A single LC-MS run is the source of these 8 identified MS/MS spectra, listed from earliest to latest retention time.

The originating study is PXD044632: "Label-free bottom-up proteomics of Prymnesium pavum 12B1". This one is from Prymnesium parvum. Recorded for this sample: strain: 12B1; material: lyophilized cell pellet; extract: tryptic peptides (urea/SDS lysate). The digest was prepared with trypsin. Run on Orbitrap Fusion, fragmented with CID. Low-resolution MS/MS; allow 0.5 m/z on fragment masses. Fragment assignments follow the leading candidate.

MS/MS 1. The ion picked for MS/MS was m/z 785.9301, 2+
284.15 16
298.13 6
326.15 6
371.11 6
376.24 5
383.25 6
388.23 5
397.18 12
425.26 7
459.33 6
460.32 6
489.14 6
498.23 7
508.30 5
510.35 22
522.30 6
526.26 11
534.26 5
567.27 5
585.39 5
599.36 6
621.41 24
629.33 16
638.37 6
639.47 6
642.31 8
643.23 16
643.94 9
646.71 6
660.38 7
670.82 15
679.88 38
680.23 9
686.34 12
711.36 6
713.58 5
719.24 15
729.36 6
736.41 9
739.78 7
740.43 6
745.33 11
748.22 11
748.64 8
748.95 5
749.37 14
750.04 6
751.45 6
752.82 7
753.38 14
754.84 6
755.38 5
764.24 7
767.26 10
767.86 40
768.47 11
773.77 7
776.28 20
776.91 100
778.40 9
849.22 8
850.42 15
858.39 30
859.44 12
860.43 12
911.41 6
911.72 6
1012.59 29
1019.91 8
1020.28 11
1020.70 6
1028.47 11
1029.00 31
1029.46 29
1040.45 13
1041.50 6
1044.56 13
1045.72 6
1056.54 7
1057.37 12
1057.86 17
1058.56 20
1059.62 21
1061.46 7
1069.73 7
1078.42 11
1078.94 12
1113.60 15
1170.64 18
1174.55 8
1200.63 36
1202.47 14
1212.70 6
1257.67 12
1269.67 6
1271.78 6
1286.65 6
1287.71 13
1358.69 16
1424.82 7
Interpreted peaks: 284.15 (y2); 383.25 (b4-18); 397.18 (y3); 510.35 (y4); 621.41 (y5-17); 629.33 (y11^2); 638.37 (y5); 642.31 (b7-18); 660.38 (b7); 679.88 (y12^2); 736.41 (y13^2); 751.45 (y6); 776.91 (prec-18^2); 911.41 (y7); 1012.59 (y8); 1044.56 (b10-17); 1045.72 (b10-17 M+1); 1061.46 (b10); 1113.60 (y9); 1170.64 (y10); 1174.55 (b11); 1257.67 (y11); 1269.67 (b12-18); 1287.71 (b12); 1358.69 (y12); 1424.82 (b13)
Likeliest peptide: VLTSGTTC[+57.0215]LQLIHK - very high
Mods: carbamidomethylation on C8
Formula: C68H119N19O21S
Precursor error: -5.9 ppm
Backbone bonds with an ion: 13 of 13
Stretches of unproven order: none

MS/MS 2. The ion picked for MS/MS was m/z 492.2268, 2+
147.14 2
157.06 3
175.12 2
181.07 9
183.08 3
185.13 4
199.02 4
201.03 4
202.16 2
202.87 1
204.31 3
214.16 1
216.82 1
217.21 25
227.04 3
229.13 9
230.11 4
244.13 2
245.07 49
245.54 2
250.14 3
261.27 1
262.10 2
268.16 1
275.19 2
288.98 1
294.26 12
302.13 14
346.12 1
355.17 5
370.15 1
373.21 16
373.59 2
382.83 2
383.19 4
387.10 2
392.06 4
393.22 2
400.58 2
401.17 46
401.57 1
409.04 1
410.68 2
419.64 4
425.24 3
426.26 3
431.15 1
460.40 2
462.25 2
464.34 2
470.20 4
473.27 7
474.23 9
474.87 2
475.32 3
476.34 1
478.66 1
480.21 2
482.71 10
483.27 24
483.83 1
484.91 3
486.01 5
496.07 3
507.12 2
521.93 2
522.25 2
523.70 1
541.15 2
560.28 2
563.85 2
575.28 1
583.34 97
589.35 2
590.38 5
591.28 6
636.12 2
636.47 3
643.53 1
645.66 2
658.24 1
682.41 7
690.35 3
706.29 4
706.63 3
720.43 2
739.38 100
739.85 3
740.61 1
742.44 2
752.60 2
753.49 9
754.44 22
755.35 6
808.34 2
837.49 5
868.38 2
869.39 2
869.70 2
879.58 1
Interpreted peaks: 217.21 (a2); 227.04 (b2-18); 245.07 (b2); 294.26 (y2); 302.13 (b3); 373.21 (a4); 383.19 (b4-18); 401.17 (b4); 425.24 (y3); 470.20 (b5-18); 483.27 (prec-18^2); 583.34 (y5); 682.41 (y6); 690.35 (b7); 739.38 (y7); 837.49 (b8)
Likeliest peptide: DEGVSAMFK - very high
Mods: none
Formula: C42H66N10O15S
Precursor error: -4.0 ppm
Backbone bonds with an ion: 6 of 8
Stretches of unproven order: D1-E2, S5-A6

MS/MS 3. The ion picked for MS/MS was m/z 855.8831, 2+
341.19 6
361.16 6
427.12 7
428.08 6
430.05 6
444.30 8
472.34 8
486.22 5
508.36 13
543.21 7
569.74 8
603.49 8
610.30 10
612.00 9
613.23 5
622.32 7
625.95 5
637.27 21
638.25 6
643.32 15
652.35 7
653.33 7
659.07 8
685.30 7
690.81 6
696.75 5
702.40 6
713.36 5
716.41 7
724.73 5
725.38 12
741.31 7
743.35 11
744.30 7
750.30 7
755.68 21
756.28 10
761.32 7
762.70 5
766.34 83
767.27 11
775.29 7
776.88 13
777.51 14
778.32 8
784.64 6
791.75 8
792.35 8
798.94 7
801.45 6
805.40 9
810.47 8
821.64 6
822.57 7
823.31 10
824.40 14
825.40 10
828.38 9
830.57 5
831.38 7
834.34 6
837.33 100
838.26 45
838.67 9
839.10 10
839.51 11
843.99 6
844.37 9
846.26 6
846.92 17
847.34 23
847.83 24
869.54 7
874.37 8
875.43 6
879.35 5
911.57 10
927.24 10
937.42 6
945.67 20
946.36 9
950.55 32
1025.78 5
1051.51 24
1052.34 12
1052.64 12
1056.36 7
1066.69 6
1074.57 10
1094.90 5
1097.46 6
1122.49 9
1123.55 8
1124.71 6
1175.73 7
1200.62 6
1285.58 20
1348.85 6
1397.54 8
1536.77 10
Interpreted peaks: 508.36 (y4); 637.27 (y5); 638.25 (y5 M+1); 643.32 (b6-17); 743.35 (b7-18); 744.30 (b7-18 M+1); 761.32 (b7); 766.34 (y6); 767.27 (y6 M+1); 805.40 (y14^2); 837.33 (y7); 838.26 (y7 M+1); 846.92 (prec-18^2); 874.37 (b8); 950.55 (y8); 1051.51 (y9); 1052.34 (y9 M+1); 1074.57 (b10); 1122.49 (y10); 1123.55 (y10 M+1); 1397.54 (y12); 1536.77 (b14)
Likeliest peptide: TVIDC[+57.0215]ATLAEEDM[+15.9949]AR - very high
Mods: carbamidomethylation on C5 and oxidation on M13
Formula: C68H115N19O28S2
Precursor error: -4.9 ppm
Backbone bonds with an ion: 10 of 14
Stretches of unproven order: V2-I3, D4-C5, D12-A14

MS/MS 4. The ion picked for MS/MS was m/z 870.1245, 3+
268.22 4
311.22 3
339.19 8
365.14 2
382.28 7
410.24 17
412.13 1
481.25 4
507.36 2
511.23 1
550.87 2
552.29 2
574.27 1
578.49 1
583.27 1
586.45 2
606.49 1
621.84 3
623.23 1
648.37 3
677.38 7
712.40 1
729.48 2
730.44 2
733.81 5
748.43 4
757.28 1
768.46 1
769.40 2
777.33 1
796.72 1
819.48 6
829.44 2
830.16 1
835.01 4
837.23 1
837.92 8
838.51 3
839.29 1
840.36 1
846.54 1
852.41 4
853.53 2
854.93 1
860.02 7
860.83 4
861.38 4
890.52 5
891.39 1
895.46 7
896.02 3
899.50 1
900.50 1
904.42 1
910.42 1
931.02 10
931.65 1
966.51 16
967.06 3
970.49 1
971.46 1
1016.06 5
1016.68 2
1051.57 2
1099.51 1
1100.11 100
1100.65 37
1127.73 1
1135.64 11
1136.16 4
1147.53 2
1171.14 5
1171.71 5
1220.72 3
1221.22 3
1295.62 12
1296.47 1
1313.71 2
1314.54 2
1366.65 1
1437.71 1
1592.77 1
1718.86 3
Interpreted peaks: 268.22 (b3); 311.22 (a4); 339.19 (b4); 382.28 (a5); 410.24 (b5); 507.36 (b6); 621.84 (b15^2); 677.38 (b8); 730.44 (b9-18); 733.81 (y23^3); 748.43 (b9); 819.48 (b10); 860.02 (y17^2); 890.52 (b11); 891.39 (b11 M+1); 895.46 (y18^2); 931.02 (y19^2); 966.51 (y20^2); 1016.06 (y21^2); 1051.57 (y22^2); 1100.11 (y23^2); 1100.65 (b13); 1135.64 (y24^2); 1171.14 (y25^2); 1171.71 (b14); 1220.72 (y26^2); 1295.62 (y12); 1296.47 (y12 M+1); 1313.71 (b16); 1314.54 (b16 M+1); 1437.71 (y14); 1718.86 (y17)
Likeliest peptide: APVAAPAVAAAPIAAAPASYSSEEAAKR - very high
Mods: none
Formula: C115H186N32O37
Precursor error: -5.4 ppm
Backbone bonds with an ion: 14 of 27
Stretches of unproven order: A1-P2, P12-I13, P17-R28

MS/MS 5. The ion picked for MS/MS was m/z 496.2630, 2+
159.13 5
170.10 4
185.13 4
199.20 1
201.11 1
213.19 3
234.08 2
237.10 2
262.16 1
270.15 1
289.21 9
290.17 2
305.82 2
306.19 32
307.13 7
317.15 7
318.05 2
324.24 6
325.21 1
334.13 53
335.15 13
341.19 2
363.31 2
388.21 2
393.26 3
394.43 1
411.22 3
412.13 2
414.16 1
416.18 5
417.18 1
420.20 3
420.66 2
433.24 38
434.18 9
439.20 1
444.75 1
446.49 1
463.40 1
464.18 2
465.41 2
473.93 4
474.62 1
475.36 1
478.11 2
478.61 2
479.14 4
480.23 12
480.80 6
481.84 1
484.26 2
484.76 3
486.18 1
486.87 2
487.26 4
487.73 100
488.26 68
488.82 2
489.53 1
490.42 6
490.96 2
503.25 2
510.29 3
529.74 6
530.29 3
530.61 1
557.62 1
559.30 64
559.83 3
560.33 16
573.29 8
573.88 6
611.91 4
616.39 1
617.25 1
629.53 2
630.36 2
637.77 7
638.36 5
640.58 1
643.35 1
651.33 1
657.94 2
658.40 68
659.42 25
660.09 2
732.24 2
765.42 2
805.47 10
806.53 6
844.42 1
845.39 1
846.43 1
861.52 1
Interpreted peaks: 306.19 (a2); 334.13 (b2); 433.24 (b3); 434.18 (b3 M+1); 487.73 (prec-18^2); 530.29 (b4); 559.30 (y5); 658.40 (y6); 659.42 (y6 M+1); 805.47 (y7); 806.53 (y7 M+1)
Likeliest peptide: WFVPVTDK - very high
Mods: none
Formula: C49H70N10O12
Precursor error: -6.1 ppm
Backbone bonds with an ion: 4 of 7
Stretches of unproven order: V5-K8

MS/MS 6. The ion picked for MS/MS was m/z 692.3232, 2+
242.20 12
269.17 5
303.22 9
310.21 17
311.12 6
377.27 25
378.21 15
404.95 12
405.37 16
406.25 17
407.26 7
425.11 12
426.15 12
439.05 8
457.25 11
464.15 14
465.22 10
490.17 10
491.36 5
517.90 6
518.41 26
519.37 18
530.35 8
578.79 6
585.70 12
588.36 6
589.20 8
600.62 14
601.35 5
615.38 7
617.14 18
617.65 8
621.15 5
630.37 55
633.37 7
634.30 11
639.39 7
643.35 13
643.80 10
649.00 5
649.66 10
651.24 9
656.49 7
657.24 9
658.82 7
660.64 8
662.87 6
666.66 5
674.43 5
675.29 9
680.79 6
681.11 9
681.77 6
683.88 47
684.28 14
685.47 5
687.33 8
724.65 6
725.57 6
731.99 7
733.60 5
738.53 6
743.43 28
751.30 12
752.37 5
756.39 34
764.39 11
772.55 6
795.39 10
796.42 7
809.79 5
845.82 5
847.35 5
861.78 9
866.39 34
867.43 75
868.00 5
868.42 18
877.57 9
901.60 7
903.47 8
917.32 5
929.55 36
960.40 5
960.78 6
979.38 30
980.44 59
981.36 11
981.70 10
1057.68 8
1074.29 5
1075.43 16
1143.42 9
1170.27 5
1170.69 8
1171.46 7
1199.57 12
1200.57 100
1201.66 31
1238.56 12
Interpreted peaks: 242.20 (b3); 310.21 (y2); 377.27 (a4); 405.37 (b4); 425.11 (y3); 518.41 (b5); 588.36 (y4); 600.62 (y9^2); 615.38 (b6-18); 633.37 (b6); 751.30 (y5); 752.37 (y5 M+1); 866.39 (y6); 979.38 (y7); 1199.57 (y9)
Likeliest peptide: ALGYIDYYDYK - very high
Mods: none
Formula: C67H90N12O20
Precursor error: -5.5 ppm
Backbone bonds with an ion: 8 of 10
Stretches of unproven order: A1-L2, Y10-K11

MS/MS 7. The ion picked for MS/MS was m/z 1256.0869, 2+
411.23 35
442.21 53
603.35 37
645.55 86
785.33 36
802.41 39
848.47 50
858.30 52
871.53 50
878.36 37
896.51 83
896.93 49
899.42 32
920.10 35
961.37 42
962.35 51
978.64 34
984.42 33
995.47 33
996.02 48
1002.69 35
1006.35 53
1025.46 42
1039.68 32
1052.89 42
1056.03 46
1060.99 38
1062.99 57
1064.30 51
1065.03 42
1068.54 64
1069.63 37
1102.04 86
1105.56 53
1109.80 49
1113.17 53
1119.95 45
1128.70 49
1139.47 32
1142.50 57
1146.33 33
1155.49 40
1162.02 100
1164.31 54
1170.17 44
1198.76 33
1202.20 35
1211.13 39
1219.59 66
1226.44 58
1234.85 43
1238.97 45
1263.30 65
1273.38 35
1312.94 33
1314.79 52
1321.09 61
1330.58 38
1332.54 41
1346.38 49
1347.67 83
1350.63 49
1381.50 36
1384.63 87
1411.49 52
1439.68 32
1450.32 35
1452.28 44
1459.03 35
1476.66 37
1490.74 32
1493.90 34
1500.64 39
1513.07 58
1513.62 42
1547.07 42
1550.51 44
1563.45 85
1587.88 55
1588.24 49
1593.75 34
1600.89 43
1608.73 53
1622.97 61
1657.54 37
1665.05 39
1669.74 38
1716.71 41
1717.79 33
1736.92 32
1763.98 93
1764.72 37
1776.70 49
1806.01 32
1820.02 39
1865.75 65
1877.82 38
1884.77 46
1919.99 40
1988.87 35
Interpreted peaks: 848.47 (y7); 961.37 (y8); 1198.76 (y20^2); 1219.59 (y10); 1347.67 (y11); 1476.66 (y12); 1776.70 (b15); 1806.01 (y15); 1919.99 (y16)
Likeliest peptide: DLAEYNSIEEKEELLEESGWK - high
Mods: none
Formula: C110H167N25O42
Precursor error: -4.3 ppm
Backbone bonds with an ion: 9 of 20
Stretches of unproven order: L2-Y5, S7-E9, E16-K21

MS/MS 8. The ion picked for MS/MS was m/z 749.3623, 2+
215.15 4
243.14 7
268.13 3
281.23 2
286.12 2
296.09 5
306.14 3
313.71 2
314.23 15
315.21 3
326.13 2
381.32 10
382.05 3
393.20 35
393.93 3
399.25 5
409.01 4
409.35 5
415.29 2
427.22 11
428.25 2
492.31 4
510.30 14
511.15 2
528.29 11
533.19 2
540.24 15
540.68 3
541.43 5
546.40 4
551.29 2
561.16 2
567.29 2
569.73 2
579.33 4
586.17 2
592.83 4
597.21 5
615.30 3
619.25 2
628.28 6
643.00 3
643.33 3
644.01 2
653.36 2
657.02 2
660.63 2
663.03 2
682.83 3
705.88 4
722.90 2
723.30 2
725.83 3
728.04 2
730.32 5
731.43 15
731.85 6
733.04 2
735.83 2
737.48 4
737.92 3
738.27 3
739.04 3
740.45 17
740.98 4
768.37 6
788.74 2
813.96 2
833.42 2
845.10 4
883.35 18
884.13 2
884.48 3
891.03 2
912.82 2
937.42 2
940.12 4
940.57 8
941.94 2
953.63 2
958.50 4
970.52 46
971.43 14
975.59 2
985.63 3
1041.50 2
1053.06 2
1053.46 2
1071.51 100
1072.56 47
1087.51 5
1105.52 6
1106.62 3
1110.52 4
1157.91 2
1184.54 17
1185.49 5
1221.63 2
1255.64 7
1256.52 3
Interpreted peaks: 215.15 (a2); 243.14 (b2); 286.12 (a3); 296.09 (b3-18); 306.14 (y2); 314.23 (b3); 393.20 (y3); 399.25 (a4); 427.22 (b4); 428.25 (b4 M+1); 510.30 (b5-18); 511.15 (b5-18 M+1); 528.29 (b5); 540.24 (y4); 615.30 (b6); 653.36 (y5); 730.32 (b7); 740.45 (prec-18^2); 768.37 (y6); 883.35 (y7); 958.50 (b9); 970.52 (y8); 971.43 (y8 M+1); 1053.46 (y9-18); 1071.51 (y9); 1072.56 (y9 M+1); 1087.51 (b10-18); 1105.52 (b10); 1106.62 (b10 M+1); 1184.54 (y10); 1185.49 (y10 M+1); 1255.64 (y11); 1256.52 (y11 M+1)
Likeliest peptide: ELAITSDDLFSMR - very high
Mods: none
Formula: C64H104N16O23S
Precursor error: -5.4 ppm
Backbone bonds with an ion: 10 of 12
Stretches of unproven order: E1-L2, M12-R13